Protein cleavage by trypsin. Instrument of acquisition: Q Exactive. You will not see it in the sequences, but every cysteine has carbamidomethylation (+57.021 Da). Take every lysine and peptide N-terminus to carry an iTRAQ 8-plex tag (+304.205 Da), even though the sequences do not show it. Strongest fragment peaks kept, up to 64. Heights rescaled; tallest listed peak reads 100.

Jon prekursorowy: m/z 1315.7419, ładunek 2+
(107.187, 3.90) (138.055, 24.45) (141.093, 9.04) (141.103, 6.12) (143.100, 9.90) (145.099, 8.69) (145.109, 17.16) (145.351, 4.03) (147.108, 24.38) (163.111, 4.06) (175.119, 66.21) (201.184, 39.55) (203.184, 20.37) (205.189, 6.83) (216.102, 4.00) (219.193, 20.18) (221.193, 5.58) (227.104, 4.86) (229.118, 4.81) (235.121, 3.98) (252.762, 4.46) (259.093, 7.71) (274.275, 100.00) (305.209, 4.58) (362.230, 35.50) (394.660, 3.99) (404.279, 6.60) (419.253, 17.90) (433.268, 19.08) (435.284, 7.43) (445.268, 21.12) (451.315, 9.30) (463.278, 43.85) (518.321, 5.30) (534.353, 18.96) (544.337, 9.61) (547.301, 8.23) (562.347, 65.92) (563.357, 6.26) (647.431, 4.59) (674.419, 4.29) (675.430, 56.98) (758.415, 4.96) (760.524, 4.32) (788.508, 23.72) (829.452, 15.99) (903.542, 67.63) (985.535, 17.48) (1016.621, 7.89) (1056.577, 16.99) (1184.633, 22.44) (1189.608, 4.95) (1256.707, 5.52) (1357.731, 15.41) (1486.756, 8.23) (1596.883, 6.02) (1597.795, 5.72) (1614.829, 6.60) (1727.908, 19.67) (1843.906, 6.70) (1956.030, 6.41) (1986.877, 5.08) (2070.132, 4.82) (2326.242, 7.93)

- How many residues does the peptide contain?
  Its length is 22 residues.

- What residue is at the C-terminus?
  Arginine [R].

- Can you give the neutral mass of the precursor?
  Result 2629.469 Da; calc: (m/z − 1.00728) × 2.

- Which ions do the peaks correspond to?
  175.119 y1 +R | 758.415 y6 | 829.452 y7 +A | 985.535 y9 +GV | 1056.577 y10 +A | 1256.707 y12 +SL | 1357.731 y13 +T | 1486.756 y14 +E | 1614.829 y15 +Q | 1727.908 y16 +L | 1956.030 y18 +LD | 362.230 b1 +G | 463.278 b2 +T | 562.347 b3 +V | 675.430 b4 +L | 788.508 b5 +L | 903.542 b6 +D | 1016.621 b7 +L | 1597.795 y15-NH3 | 445.268 b2-H2O | 544.337 b3-H2O | 435.284 a2 | 534.353 a3 | 647.431 a4 | 229.118 internal LD | 305.209 intact tag

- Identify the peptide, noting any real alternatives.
  GTVLLDLQETSLAGVANQLLDR
Confidence: 99%